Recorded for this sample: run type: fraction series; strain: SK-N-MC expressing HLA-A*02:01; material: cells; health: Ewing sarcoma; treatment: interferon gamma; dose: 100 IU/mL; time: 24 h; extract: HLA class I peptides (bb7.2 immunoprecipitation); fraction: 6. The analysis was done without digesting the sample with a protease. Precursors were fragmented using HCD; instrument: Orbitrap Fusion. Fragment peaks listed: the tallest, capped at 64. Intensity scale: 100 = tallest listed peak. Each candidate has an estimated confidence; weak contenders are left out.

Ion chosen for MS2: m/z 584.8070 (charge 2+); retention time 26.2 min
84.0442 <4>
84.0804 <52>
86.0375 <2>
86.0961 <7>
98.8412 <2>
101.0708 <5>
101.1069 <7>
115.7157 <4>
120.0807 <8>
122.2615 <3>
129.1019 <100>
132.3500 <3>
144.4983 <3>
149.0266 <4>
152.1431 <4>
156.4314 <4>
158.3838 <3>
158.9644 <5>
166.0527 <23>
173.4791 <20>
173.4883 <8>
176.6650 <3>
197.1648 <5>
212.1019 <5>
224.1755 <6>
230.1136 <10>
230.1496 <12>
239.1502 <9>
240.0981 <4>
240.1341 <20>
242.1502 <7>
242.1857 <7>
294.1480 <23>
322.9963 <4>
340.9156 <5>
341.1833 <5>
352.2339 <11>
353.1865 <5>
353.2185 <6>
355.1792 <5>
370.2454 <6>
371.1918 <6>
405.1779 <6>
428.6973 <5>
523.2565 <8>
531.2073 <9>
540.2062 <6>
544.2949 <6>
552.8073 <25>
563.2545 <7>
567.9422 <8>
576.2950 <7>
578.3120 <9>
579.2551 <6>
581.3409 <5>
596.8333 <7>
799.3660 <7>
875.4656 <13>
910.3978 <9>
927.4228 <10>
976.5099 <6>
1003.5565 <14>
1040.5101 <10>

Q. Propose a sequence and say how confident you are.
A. KLQEFTQKM[+15.9949] - very strong, 99%

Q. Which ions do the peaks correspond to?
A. immonium E-H2O at 84.0442, immonium K-NH3 at 84.0804, immonium L/I at 86.0961, immonium Q at 101.0708, a1 at 101.1069, immonium F at 120.0807, y1 at 166.0527, b2-H2O at 224.1755, y2-CH4SO at 230.1496, b2 at 242.1857, y2 at 294.1480, b3-H2O at 352.2339, b3-NH3 at 353.2185, b3 at 370.2454, int. LQE at 371.1918, y3-NH3 at 405.1779, y4 at 523.2565, parent-CH4SO²⁺ at 552.8073, parent-NH3²⁺ at 576.2950, y6 at 799.3660, b7 at 875.4656, y7-NH3 at 910.3978, y7 at 927.4228, y8-CH4SO at 976.5099, b8 at 1003.5565, y8 at 1040.5101

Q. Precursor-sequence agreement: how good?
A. Against the calculated m/z of 584.8052, the error is +3.1 ppm.

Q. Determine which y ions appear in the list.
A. y1, y2, y4, y6, y7 and y8.